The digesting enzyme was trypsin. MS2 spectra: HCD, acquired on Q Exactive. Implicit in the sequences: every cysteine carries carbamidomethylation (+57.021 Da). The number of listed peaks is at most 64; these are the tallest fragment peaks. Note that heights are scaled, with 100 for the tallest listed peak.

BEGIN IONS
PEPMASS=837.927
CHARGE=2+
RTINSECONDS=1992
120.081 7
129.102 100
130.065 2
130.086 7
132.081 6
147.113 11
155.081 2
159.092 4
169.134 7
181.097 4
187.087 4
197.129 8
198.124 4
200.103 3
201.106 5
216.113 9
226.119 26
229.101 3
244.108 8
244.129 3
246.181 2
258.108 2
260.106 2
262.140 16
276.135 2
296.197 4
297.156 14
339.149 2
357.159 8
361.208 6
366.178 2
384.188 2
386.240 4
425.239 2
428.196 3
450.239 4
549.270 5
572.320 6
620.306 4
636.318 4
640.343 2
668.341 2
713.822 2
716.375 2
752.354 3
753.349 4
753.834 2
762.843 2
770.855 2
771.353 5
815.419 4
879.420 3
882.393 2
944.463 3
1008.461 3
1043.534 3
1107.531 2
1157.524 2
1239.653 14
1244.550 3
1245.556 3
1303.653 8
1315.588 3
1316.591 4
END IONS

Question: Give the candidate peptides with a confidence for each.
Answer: GWKPVVEGWWGM(+15.99)VK
Certainty: 99%

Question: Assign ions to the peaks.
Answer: [(129.102, "y1-H2O"), (130.086, "y1-NH3"), (147.113, "y1"), (159.092, "Imm-W"), (216.113, "a2"), (244.108, "b2"), (246.181, "y2"), (386.240, "y4-CH4SO"), (450.239, "y4"), (572.320, "y5-CH4SO"), (636.318, "y5"), (716.375, "y12 2+"), (815.419, "y7-CH4SO"), (879.420, "y7"), (944.463, "y8-CH4SO"), (1008.461, "y8"), (1043.534, "y9-CH4SO"), (1107.531, "y9"), (1239.653, "y11-CH4SO"), (1303.653, "y11")]